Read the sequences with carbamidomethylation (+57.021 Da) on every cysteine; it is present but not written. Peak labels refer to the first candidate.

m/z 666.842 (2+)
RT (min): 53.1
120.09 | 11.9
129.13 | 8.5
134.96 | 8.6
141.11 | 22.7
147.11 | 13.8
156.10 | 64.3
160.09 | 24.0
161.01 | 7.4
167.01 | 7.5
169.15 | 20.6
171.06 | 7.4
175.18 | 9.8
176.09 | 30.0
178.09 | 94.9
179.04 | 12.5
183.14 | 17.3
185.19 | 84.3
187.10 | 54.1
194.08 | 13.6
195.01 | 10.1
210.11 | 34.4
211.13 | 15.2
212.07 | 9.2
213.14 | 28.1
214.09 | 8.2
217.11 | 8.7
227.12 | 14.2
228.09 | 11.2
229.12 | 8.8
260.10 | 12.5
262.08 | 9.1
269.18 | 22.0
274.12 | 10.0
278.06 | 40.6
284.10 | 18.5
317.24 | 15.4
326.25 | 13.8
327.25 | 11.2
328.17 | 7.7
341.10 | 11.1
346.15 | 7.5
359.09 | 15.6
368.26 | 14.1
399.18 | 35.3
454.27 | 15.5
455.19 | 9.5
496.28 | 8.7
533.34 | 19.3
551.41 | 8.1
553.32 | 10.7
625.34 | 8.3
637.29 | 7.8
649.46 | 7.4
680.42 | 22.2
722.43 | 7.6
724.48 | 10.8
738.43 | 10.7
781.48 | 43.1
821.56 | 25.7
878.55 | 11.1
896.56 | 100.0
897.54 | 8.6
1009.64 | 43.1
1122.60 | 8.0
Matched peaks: 156.10 is y1, 269.18 is y2, 368.26 is y3, 496.28 is y4, 724.48 is y6, 821.56 is y7, 1122.60 is y10, 738.43 is b7, 183.14 is a2
Top candidate: LPADDPEVQVLH
How sure: 0.90
Modified residues: none; Elemental formula: C59H93N15O20; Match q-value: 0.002; Cleavage: one end was not made by the enzyme; Residues whose order the peaks leave open: L1-P2, A3-D5

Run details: Proteolysis was carried out with trypsin. Dissociation method: HCD. Fragment tolerance: 0.5 m/z.